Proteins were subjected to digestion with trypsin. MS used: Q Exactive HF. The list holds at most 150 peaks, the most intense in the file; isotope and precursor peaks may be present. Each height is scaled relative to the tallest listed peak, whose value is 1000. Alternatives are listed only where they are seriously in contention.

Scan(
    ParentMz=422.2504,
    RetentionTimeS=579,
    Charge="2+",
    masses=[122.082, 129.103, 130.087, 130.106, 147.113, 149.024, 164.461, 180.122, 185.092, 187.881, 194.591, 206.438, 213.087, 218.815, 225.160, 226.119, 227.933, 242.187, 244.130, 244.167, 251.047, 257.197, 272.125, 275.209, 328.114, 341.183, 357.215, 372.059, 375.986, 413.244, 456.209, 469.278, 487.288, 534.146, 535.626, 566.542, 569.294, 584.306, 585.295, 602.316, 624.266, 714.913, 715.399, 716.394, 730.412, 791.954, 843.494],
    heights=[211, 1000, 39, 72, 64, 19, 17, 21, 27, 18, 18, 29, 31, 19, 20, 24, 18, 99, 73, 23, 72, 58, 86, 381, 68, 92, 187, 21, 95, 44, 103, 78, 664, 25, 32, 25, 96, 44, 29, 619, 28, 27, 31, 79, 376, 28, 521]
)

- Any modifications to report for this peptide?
  None.

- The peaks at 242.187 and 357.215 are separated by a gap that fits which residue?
  Gap 115.028: aspartate (D), residue mass 115.027.

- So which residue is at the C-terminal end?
  Residue: lysine (K).

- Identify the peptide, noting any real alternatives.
  1. LKDPDKK, probability 99%

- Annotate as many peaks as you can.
  y1-H2O at 129.10; y1-NH3 at 130.09; y1-H2O isotope at 130.11; y1 at 147.11; int. DP-CO at 185.09; int. DP at 213.09; b2-NH3 at 225.16; b2 at 242.19; int. KD at 244.13; y2-H2O at 257.20; y2 at 275.21; int. DPD at 328.11; int. KDP at 341.18; b3 at 357.22; precursor-H2O++ at 413.24; int. KDPD at 456.21; y4-H2O at 469.28; y4 at 487.29; b5 at 569.29; y5-H2O at 584.31; y5-NH3 at 585.30; y5 at 602.32; y6 at 730.41; precursor at 843.49